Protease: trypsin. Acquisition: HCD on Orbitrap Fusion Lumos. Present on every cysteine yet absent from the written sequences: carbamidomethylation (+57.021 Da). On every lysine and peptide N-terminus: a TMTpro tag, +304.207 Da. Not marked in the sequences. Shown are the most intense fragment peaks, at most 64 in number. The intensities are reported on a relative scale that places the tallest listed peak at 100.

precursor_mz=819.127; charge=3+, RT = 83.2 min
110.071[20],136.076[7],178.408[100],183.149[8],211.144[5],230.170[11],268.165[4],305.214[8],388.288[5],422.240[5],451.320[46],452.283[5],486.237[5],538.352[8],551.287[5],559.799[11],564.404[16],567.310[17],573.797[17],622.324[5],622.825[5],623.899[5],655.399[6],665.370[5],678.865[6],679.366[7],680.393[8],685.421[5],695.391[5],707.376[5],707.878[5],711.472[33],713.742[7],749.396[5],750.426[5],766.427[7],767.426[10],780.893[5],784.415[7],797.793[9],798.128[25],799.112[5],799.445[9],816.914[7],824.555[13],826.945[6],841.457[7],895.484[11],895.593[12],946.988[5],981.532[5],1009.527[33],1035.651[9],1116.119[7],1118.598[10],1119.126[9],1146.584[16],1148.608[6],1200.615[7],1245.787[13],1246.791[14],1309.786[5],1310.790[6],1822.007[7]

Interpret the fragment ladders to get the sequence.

Precursor at m/z 819.127 and 3+, hence neutral mass 2454.359 Da.

y-ion series, C-terminus onward, starting at 19.018 (water plus a proton):
y1 451.320: +432.302 = K(+304.21)
y2 564.404: +113.084 = L/I
y3 711.472: +147.068 = F
y4 824.555: +113.083 = L/I
y5 895.593: +71.038 = A
y(n) 1309.786: +414.193 = residues left unassigned
From the last y ion up to MH+: 1145.58 = residues left unassigned

In the b series, reading runs from the N-terminus and begins at a proton (1.007):
b1 452.283: +451.276 = F with the terminal +304.21
b2 567.310: +115.027 = D
b3 680.393: +113.083 = L/I
b4 767.426: +87.033 = S
b5 895.484: +128.058 = Q
b6 1009.527: +114.043 = N
b7 1146.584: +137.057 = H

Result: FDLSQNH(414.193 Da)ALFLK, incomplete where a mass is shown. Mass does not tell L from I, so L stands for either.

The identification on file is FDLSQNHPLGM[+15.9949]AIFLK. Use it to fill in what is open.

The gap of 414.193 is PLGM[+15.9949], calculated 414.194.
Peptide mass: 2454.359 Da (calculated).

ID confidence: very high
Fragment assignments: immonium H 110.07; PL-CO internal 183.15; PL internal 211.14; PLG internal 268.17; intact tag 305.21; y1 451.32; b1 452.28; PLGM[+15.9949]A internal 486.24; y2 564.40; b2 567.31; b7++ 573.80; b8++ 622.32; b8++ iso1 622.83; y9++ 655.40; b9++ 678.87; b9++ iso1 679.37; b3 680.39; b10++ 707.38; b10++ iso1 707.88; y3 711.47; b4 767.43; b11++ 780.89; precursor-CH4SO+++ 797.79; y4 824.56; b5 895.48; y5 895.59; a6 981.53; b6 1009.53; y7-CH4SO 1035.65; a7 1118.60; b7 1146.58; y9-CH4SO 1245.79; y9-CH4SO iso1 1246.79; y9 1309.79; y9 iso1 1310.79